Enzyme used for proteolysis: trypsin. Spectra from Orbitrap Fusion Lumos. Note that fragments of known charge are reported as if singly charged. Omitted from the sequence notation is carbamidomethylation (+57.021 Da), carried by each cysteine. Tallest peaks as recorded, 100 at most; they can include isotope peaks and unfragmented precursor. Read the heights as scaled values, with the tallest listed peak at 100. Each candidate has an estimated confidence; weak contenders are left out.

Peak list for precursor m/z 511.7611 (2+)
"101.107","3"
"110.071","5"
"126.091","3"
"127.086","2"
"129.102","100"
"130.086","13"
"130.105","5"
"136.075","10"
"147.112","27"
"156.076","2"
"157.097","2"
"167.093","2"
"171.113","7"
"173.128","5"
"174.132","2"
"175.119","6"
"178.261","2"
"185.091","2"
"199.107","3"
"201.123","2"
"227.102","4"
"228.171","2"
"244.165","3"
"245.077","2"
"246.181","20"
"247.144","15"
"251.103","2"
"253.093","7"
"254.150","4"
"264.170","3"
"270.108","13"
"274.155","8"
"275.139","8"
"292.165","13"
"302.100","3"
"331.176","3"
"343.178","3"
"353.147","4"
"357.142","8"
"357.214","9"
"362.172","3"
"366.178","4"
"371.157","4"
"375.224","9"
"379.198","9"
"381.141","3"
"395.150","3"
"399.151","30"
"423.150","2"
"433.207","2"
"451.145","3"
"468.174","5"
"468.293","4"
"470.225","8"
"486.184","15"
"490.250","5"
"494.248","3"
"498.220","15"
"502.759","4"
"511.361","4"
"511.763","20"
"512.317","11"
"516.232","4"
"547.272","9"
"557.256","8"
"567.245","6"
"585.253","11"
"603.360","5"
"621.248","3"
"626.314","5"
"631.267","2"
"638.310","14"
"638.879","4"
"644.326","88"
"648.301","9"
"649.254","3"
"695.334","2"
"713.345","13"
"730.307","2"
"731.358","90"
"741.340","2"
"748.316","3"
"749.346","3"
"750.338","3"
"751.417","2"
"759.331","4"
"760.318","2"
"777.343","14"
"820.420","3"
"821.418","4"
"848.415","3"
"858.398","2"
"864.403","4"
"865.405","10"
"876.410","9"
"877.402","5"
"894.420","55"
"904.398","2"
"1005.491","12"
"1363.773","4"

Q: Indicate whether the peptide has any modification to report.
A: No reportable modification.

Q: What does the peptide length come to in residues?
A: 9 amino acid residues.

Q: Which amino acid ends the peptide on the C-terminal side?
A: Lysine (K).

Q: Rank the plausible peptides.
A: KYSPGDEVK
Estimated confidence: almost certain
Other contenders: nothing close

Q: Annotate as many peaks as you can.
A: 147.11: y1; 246.18: y2; 375.22: y3; 490.25: y4; 547.27: y5; 644.33: y6; 731.36: y7; 366.18: y7++; 894.42: y8; 292.17: b2; 379.20: b3; 648.30: b6; 777.34: b7; 876.41: b8; 129.10: y1-H2O; 130.09: y1-NH3; 228.17: y2-H2O; 357.21: y3-H2O; 626.31: y6-H2O; 713.35: y7-H2O; 877.40: y8-NH3; 274.16: b2-H2O; 275.14: b2-NH3; 362.17: b3-NH3; 631.27: b6-NH3; 759.33: b7-H2O; 760.32: b7-NH3; 858.40: b8-H2O; 101.11: a1; 264.17: a2; 749.35: a7; 848.42: a8; 502.76: prec-H2O++; 511.76: prec++; 157.10: int. SP-CO; 185.09: int. SP; 245.08: int. DE; 251.10: int. YS; 270.11: int. PGD; 302.10: int. GDE; 357.14: int. SPGD; 399.15: int. PGDE; 498.22: int. PGDEV; 136.08: imm Y; 130.11: y1-H2O isotope

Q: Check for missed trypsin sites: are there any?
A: 1, located after K1.

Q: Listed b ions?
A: b2, b3, b6, b7 and b8.

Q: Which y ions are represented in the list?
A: y1, y2, y3, y4, y5, y6, y7 and y8.